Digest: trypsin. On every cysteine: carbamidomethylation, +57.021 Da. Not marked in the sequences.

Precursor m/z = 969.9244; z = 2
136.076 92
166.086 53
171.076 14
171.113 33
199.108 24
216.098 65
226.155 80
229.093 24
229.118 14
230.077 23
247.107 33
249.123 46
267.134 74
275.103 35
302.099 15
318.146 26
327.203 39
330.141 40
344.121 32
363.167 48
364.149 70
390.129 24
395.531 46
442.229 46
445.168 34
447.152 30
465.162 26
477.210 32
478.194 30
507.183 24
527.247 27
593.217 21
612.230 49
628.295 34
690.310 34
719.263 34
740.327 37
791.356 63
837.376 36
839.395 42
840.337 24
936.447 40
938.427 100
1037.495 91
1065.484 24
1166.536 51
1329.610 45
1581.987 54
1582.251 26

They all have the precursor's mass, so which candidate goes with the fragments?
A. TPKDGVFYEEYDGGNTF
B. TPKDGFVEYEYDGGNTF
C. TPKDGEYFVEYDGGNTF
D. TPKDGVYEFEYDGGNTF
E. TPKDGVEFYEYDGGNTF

Choice C (TPKDGEYFVEYDGGNTF). Counting the matched b and y ions gives 8 for A, 8 for B, 11 for C, 8 for D and 8 for E.

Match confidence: 0.99
Matched peaks:
m/z 136.076: Imm-Y
m/z 166.086: y1
m/z 171.113: a2
m/z 199.108: b2
m/z 216.098: int. NT
m/z 226.155: int. PK
m/z 229.093: int. GGN
m/z 229.118: int. VE
m/z 230.077: int. DGG
m/z 249.123: y2-H2O
m/z 267.134: y2
m/z 302.099: int. DGE
m/z 327.203: b3
m/z 330.141: int. GGNT
m/z 344.121: int. DGGN
m/z 363.167: y3-H2O
m/z 364.149: y3-NH3
m/z 442.229: b4
m/z 465.162: int. DGEY
m/z 477.210: y5-H2O
m/z 478.194: y5-NH3
m/z 527.247: int. PKDGE
m/z 593.217: y6-NH3
m/z 628.295: b6
m/z 690.310: int. PKDGEY
m/z 791.356: b7
m/z 938.427: b8
m/z 1037.495: b9
m/z 1166.536: b10
m/z 1329.610: b11